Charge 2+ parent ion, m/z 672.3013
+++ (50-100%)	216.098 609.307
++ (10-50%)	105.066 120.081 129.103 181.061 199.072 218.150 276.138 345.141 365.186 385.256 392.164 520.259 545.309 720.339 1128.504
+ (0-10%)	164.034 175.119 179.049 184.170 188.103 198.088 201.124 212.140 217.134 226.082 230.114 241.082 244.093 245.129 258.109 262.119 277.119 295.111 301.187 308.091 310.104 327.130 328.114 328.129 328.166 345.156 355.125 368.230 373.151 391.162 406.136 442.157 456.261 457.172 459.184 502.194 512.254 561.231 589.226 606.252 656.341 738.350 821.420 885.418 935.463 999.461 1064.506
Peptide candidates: {"SQENFEPFM(+15.99)KA": "good, 90%"}
Calculated mass: 1342.5864 Da
Stretches of unproven order: S1-Q2, K10-A11
Fragment matches:
218.150 → y2
365.186 → y3
512.254 → y4
609.307 → y5
738.350 → y6
885.418 → y7
999.461 → y8
1128.504 → y9
216.098 → b2
345.141 → b3
459.184 → b4
606.252 → b5
201.124 → y2-NH3
301.187 → y3-CH4SO
545.309 → y5-CH4SO
720.339 → y6-H2O
821.420 → y7-CH4SO
935.463 → y8-CH4SO
1064.506 → y9-CH4SO
198.088 → b2-H2O
199.072 → b2-NH3
327.130 → b3-H2O
328.114 → b3-NH3
442.157 → b4-NH3
589.226 → b5-NH3
188.103 → a2
217.134 → int. PF-CO
226.082 → int. EN-H2O
230.114 → int. QE-CO
244.093 → int. EN
245.129 → int. PF
258.109 → int. QE
262.119 → int. NF
276.138 → int. M(+15.99)K
277.119 → int. FE
295.111 → int. FM(+15.99)
373.151 → int. ENF-H2O
391.162 → int. ENF
392.164 → int. PFM(+15.99)
520.259 → int. PFM(+15.99)K
120.081 → Imm-F

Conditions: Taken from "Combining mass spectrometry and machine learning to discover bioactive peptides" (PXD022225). Sampled organism(s): Mus musculus. The peptides under study were measured in the absence of a protease digestion step. The spectra were recorded with HCD fragmentation.